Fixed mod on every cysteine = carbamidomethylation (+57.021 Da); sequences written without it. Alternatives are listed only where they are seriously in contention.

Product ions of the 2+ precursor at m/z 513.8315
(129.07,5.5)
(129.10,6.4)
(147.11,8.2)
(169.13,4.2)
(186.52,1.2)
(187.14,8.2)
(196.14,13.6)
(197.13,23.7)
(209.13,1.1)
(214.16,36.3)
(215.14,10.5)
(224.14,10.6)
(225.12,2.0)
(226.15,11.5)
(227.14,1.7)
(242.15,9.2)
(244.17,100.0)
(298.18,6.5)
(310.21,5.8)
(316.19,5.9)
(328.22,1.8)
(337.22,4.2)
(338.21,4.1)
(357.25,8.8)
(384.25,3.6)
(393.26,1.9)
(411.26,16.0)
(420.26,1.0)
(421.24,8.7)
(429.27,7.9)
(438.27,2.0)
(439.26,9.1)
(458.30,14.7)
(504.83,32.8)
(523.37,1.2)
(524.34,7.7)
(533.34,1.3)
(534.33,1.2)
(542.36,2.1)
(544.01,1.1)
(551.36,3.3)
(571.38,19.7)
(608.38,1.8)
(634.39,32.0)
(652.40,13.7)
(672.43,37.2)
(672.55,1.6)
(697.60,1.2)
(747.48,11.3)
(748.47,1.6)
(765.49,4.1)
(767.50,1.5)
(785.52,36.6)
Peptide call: QILTLTIPK
Confidence: 99%
Mods: none
Matched intensity: 79%
Source protein: Probable E3 ubiquitin-protein ligase HERC4 isoform X1 (LOC113500446, A0A7E5W999)
Location: 426-434
Protein's organism: Trichoplusia ni
Neutral mass: 1025.648 Da
Assigned peaks:
mz,ion
129.10,y1-H2O+
147.11,y1+
187.14,int LT-CO
197.13,int LT-H2O
214.16,a2+
215.14,int LT
224.14,b2-H2O+
225.12,b2-NH3+
226.15,y2-H2O+
227.14,y2-NH3+
242.15,b2+
244.17,y2+
298.18,int TLT-H2O
310.21,int ILT-H2O
316.19,int TLT
328.22,int ILT
337.22,b3-H2O+
338.21,b3-NH3+
357.25,y3+
384.25,y7-H2O++
429.27,int LTLT
438.27,b4-H2O+
439.26,b4-NH3+
458.30,y4+
504.83,prec-H2O++
551.36,b5-H2O+
571.38,y5+
652.40,b6-H2O+
672.43,y6+
765.49,b7-H2O+
767.50,y7-H2O+
785.52,y7+

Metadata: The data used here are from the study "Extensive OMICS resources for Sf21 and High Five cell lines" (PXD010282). Species in the dataset: Spodoptera frugiperda and Trichoplusia ni. Experimental condition: strain: High Five; material: cells; extract: tryptic peptides, high pH reversed-phase prefractionated; method: MaxQuant Andromeda peak list, HCD FTMS. The proteins had been digested by trypsin. Processing: isotope clusters collapsed and converted to charge 1; other peaks left as measured.